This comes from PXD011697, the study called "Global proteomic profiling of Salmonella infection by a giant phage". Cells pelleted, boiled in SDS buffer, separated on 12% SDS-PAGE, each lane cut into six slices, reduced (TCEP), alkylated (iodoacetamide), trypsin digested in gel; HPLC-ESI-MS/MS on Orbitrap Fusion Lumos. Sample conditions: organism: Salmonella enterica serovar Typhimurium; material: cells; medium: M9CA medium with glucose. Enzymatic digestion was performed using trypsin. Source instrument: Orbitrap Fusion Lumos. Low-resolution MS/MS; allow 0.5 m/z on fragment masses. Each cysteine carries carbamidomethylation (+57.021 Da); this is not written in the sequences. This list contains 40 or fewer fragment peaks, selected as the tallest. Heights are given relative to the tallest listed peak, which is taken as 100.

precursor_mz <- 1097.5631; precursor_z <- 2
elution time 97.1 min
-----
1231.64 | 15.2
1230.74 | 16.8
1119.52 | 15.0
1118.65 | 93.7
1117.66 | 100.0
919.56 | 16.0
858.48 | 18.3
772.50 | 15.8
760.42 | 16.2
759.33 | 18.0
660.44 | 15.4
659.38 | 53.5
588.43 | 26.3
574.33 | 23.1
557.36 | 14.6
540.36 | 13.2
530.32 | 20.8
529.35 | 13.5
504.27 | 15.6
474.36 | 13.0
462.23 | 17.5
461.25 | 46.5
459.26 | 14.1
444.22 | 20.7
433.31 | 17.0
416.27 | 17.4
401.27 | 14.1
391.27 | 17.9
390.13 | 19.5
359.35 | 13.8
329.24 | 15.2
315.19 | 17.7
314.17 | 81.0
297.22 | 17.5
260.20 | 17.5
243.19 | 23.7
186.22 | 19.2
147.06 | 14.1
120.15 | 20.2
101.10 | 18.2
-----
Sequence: ANQFLGM[+15.9949]DALPTFIANDVIK (99%)
Modifications: oxidation on M7
Chemical formula: C99H156N24O30S
Calculated monoisotopic mass: 2193.1140 Da
Precursor mass error: -1.1 ppm
Intensity explained: 65%
Backbone bonds with an ion: 14 of 19
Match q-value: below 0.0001
Neutral mass: 2193.112 Da
Order not fixed by the main ion series: A1-N2, G6-A9, P11-T12
Annotation: 147.06 [y1], 260.20 [y2], 359.35 [y3], 474.36 [y4], 588.43 [y5], 659.38 [y6], 772.50 [y7], 919.56 [y8], 1117.66 [y10], 1230.74 [y11], 186.22 [b2], 314.17 [b3], 461.25 [b4], 574.33 [b5], 243.19 [y2-NH3], 858.48 [y16-H2O²⁺], 297.22 [b3-NH3], 444.22 [b4-NH3], 557.36 [b5-NH3], 433.31 [a4], 120.15 [imm(F)], 462.23 [b4+i], 660.44 [y6+i], 1231.64 [y11+i]